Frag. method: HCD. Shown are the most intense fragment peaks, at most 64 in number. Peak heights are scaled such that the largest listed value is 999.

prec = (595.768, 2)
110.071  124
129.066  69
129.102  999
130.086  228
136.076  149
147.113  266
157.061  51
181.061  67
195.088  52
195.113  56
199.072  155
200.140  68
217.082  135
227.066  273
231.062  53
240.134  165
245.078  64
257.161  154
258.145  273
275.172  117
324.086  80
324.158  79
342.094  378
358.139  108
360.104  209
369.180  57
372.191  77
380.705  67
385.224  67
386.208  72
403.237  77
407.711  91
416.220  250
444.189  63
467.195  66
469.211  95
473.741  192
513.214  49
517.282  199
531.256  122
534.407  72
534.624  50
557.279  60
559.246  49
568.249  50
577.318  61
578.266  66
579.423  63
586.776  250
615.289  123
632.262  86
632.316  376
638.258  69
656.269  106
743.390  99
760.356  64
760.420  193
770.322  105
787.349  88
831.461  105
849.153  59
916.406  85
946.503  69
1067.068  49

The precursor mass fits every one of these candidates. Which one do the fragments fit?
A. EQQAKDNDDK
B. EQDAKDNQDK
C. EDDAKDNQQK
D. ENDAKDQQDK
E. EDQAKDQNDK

C, which is EDDAKDNQQK. Looking at matched b and y ions, we get 2 for A, 2 for B, 11 for C, 2 for D and 4 for E.

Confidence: 0.99
Peak assignments: y1 +K (147.11), y2 +Q (275.17), y3 +Q (403.24), y4 +N (517.28), y5 +D (632.32), y6 2+ +K (380.71), y7 2+ +A (416.22), y8 2+ +D (473.74), y9 2+ +D (531.26), b2 +ED (245.08), b3 +D (360.10), b5 +AK (559.25), y1-H2O (129.10), y1-NH3 (130.09), y2-H2O (257.16), y2-NH3 (258.15), y3-H2O (385.22), y3-NH3 (386.21), y5-NH3 (615.29), y6-NH3 (743.39), y6-NH3 2+ (372.19), y7-NH3 2+ (407.71), b2-H2O (227.07), b3-H2O (342.09), b6-H2O (656.27), a2 (217.08), p-H2O 2+ (586.78), int. DNQ (358.14)